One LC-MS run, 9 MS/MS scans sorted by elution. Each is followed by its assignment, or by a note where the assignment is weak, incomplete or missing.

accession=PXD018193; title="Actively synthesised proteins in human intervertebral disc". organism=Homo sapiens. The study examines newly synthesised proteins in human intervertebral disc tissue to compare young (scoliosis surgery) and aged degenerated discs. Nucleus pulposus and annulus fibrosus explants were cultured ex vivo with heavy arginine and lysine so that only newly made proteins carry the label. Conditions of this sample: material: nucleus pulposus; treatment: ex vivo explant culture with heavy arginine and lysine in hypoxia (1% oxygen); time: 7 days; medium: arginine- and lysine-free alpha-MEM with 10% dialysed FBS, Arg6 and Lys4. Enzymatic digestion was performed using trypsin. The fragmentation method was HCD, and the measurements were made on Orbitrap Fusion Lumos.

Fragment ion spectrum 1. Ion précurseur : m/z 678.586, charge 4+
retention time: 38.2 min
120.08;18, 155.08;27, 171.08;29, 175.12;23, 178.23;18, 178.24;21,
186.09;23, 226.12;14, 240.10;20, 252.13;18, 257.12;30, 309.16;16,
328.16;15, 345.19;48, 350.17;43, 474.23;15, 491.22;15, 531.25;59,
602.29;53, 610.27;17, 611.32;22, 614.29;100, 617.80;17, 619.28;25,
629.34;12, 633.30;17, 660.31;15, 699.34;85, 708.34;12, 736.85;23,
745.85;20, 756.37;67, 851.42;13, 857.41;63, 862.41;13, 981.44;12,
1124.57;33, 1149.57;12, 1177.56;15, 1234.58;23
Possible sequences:
1. QGAP[Oxidation]GASGDRGPP[Oxidation]GPVGPPGLTGPAGEP[Oxidation]GR 35%
2. something unlisted 65%
Ion assignments: 175.12: y1; 345.19: y3; 474.23: y4; 531.25: y5; 602.29: y6; 699.34: y7; 350.17: y7²⁺; 756.37: y8; 857.41: y9; 1124.57: y12; 611.32: y13²⁺; 186.09: b2; 257.12: b3; 619.28: b14²⁺; 745.85: b17²⁺; 328.16: y3-NH3; 240.10: b3-NH3; 610.27: b14-H2O²⁺; 708.34: b16-H2O²⁺; 736.85: b17-H2O²⁺; 862.41: b20-H2O²⁺; 155.08: internal GP; 171.08: internal P[Oxidation]G; 226.12: internal GPA; 252.13: internal GPP; 309.16: internal GPPG

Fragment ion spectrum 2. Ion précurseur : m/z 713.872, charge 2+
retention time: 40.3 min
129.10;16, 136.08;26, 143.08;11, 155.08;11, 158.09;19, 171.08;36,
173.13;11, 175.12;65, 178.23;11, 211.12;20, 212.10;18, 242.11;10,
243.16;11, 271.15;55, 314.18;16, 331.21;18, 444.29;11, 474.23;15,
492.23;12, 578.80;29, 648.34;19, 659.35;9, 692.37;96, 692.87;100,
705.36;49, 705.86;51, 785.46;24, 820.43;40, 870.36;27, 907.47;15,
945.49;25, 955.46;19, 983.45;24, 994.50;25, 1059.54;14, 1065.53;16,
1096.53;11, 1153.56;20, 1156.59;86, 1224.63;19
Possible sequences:
1. [Carbamyl]-ARPNC[Carbamidomethyl]GGNLLGVR 80%
2. something unlisted 20%
Ion assignments: 175.12: y1; 331.21: y3; 444.29: y4; 785.46: y8; 945.49: y9; 1059.54: y10; 1156.59: y11; 578.80: y11²⁺; 271.15: b2; 870.36: b8; 983.45: b9; 492.23: b9²⁺; 1096.53: b10; 1153.56: b11; 158.09: y1-NH3; 314.18: y3-NH3; 648.34: y12-NH3²⁺; 243.16: a2; 955.46: a9; 705.36: precursor-NH3²⁺; 212.10: internal PN; 705.86: precursor-NH3²⁺+i

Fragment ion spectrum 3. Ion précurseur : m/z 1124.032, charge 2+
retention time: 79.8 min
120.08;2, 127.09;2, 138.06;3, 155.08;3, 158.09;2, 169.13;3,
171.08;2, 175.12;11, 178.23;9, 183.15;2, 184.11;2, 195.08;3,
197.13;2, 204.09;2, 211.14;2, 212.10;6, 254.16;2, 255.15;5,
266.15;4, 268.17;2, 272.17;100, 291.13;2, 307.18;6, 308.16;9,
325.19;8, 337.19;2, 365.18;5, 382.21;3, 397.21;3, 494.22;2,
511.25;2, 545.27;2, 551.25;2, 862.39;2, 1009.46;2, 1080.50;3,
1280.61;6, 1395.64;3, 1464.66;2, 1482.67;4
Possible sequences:
1. NPLGEGPVSN[Deamidated]TVAFSTESADPR via the M+1 peak 90%
Formula: C95H148N26O37; Monoisotopic mass: 2245.0499 Da; Bond coverage: 13 of 21; Order not shown by the fragments: N1-P2, G6-V8, T11-V12, S15-E17, S18-D20
Ion assignments: 175.12: y1; 272.17: y2; 545.27: y5; 862.39: y8; 1009.46: y9; 1080.50: y10; 1280.61: y12; 1395.64: y13; 1482.67: y14; 212.10: b2; 325.19: b3; 382.21: b4; 511.25: b5; 158.09: y1-NH3; 254.16: y2-H2O; 255.15: y2-NH3; 1464.66: y14-H2O; 195.08: b2-NH3; 307.18: b3-H2O; 308.16: b3-NH3; 365.18: b4-NH3; 494.22: b5-NH3; 551.25: b6-NH3; 184.11: a2; 127.09: internal GP-CO; 155.08: internal GP; 169.13: internal PV-CO; 183.15: internal PL-CO; 197.13: internal PV; 211.14: internal PL; 268.17: internal PLG; 397.21: internal PLGE; 120.08: imm. F

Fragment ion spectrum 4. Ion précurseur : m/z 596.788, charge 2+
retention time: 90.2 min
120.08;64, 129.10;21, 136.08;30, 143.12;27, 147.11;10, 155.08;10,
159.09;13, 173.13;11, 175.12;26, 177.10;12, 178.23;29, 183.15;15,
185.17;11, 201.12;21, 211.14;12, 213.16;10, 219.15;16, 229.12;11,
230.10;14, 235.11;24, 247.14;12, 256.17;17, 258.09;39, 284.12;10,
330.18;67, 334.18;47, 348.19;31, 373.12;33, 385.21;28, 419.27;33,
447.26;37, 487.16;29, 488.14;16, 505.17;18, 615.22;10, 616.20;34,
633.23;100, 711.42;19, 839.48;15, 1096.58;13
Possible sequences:
1. ISFVIPC[Carbamidomethyl]NN[Deamidated]Q 35%
2. ISFVIPC[Carbamidomethyl]NNQ[Deamidated] 25%
3. ISFVIPC[Carbamidomethyl]N[Deamidated]NQ 20%
4. something unlisted 20%
Too few site-determining ions to place the modification firmly.
Ion assignments for the first candidate: 633.23: y5; 201.12: b2; 348.19: b3; 447.26: b4; 616.20: y5-NH3; 330.18: b3-H2O; 173.13: a2; 419.27: a4; 334.18: internal SFV; 487.16: internal PC[Carbamidomethyl]NN[Deamidated]; 120.08: imm. F

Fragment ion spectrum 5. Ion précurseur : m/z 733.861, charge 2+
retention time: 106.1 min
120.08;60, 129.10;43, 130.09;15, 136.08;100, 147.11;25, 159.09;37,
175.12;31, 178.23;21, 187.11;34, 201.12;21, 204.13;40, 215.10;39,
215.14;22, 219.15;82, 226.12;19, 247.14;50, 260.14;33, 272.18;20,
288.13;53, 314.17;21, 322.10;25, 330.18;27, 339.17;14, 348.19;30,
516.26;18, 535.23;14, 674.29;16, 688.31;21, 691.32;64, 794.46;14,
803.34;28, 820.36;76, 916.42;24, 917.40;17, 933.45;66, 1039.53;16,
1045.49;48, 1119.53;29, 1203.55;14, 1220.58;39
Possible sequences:
1. FVTWIEGVMRN[Deamidated]N 95%
Formula: C66H99N17O19S; Monoisotopic mass: 1465.7024 Da; Bond coverage: 6 of 11; Order not shown by the fragments: F1-V2, G7-V8, M9-N12
Ion assignments: 535.23: y4; 691.32: y6; 820.36: y7; 933.45: y8; 1119.53: y9; 1220.58: y10; 247.14: b2; 348.19: b3; 674.29: y6-NH3; 803.34: y7-NH3; 916.42: y8-NH3; 1203.55: y10-NH3; 330.18: b3-H2O; 516.26: b4-H2O; 219.15: a2; 201.12: internal VT; 260.14: internal TW-CO; 288.13: internal TW; 120.08: imm. F; 159.09: imm. W

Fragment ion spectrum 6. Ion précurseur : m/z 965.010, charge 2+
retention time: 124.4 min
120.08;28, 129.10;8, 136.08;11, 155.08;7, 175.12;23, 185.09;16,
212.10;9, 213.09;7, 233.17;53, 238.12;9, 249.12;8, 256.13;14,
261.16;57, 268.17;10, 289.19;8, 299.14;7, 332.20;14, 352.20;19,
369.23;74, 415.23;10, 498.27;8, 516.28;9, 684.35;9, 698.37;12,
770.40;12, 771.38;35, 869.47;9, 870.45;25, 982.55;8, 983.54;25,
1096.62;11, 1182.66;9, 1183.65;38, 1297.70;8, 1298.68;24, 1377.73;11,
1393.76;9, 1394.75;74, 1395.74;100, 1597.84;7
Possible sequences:
1. FLATTPN[Deamidated]SLLVSWQ[Deamidated]PPR 99%
Formula: C90H137N21O26; Monoisotopic mass: 1928.0044 Da; Bond coverage: 13 of 16; Order not shown by the fragments: F1-L2
Ion assignments: 175.12: y1; 369.23: y3; 498.27: y4; 684.35: y5; 771.38: y6; 870.45: y7; 983.54: y8; 1096.62: y9; 1183.65: y10; 1298.68: y11; 1395.74: y12; 698.37: y12²⁺; 1597.84: y14; 261.16: b2; 332.20: b3; 352.20: y3-NH3; 1377.73: y12-H2O; 415.23: b4-H2O; 516.28: b5-H2O; 233.17: a2; 185.09: internal PN[Deamidated]-CO; 213.09: internal PN[Deamidated]; 120.08: imm. F

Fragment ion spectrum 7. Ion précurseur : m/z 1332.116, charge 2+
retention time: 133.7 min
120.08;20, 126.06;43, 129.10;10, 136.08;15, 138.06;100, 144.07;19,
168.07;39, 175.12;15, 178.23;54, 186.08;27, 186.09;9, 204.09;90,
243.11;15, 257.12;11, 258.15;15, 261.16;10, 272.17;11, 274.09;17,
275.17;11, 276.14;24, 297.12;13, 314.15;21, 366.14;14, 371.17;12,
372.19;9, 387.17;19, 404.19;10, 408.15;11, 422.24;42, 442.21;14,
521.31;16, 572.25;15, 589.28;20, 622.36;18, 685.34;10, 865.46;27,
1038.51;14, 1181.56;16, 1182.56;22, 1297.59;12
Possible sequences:
1. ANQQFLVYC[Carbamidomethyl]EIDGSGN[Deamidated]GWTVFQK via the M+1 peak 90%
Formula: C119H172N30O38S; Monoisotopic mass: 2661.2170 Da; Bond coverage: 10 of 22; Order not shown by the fragments: A1-N2, L6-D12, G13-N16, G17-W18, Q22-K23
Ion assignments: 275.17: y2; 422.24: y3; 521.31: y4; 622.36: y5; 865.46: y7; 1181.56: y11; 186.09: b2; 314.15: b3; 442.21: b4; 589.28: b5; 129.10: y1-H2O; 258.15: y2-NH3; 297.12: b3-NH3; 572.25: b5-NH3; 685.34: b6-NH3; 371.17: internal NQQ; 404.19: internal QQF; 120.08: imm. F; 136.08: imm. Y; 1182.56: y11+i

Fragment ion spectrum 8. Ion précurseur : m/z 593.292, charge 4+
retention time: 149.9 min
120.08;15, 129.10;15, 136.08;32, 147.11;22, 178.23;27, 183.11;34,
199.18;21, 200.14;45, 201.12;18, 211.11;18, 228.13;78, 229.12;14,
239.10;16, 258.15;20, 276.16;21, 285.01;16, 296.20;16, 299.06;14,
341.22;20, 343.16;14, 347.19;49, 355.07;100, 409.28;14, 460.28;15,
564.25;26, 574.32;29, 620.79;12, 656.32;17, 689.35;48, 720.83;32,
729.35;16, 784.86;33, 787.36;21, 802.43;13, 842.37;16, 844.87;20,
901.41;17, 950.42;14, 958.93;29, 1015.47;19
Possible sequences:
1. LNLLDLDYELAEQLDNIAEK and a calcium ion in place of two protons (+37.947 Da), position not fixed by the fragments 90%
Ion assignments: 147.11: y1; 276.16: y2; 347.19: y3; 460.28: y4; 574.32: y5; 689.35: y6; 802.43: y7; 844.87: y14²⁺; 901.41: y15²⁺; 958.93: y16²⁺; 1015.47: y17²⁺; 228.13: b2; 341.22: b3; 129.10: y1-H2O; 258.15: y2-H2O; 950.42: y16-NH3²⁺; 211.11: b2-NH3; 200.14: a2; 201.12: internal LD-CO; 229.12: internal LD; 343.16: internal LDN; 136.08: imm. Y

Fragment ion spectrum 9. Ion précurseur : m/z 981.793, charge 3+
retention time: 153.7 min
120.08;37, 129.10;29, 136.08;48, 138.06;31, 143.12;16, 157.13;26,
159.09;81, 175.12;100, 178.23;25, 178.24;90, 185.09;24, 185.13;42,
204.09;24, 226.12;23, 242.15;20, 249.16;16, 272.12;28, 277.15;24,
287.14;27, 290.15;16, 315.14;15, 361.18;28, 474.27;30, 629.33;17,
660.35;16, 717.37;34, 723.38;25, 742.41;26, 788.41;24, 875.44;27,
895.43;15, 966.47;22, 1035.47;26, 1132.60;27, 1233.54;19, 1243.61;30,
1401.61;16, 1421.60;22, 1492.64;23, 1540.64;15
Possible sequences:
1. [Carbamidomethyl]-LATTGQLYLAWQAGMDMC[Carbamidomethyl]SAGWLADR 55%
2. something unlisted 45%
Ion assignments: 175.12: y1; 290.15: y2; 361.18: y3; 474.27: y4; 660.35: y5; 717.37: y6; 788.41: y7; 875.44: y8; 1035.47: y9; 1540.64: y14; 242.15: b2; 629.33: b6; 742.41: b7; 143.12: a1; 157.13: internal LA-CO; 185.13: internal LA; 249.16: internal LY-CO; 277.15: internal LY; 287.14: internal TGQ; 315.14: internal WQ; 136.08: imm. Y; 159.09: imm. W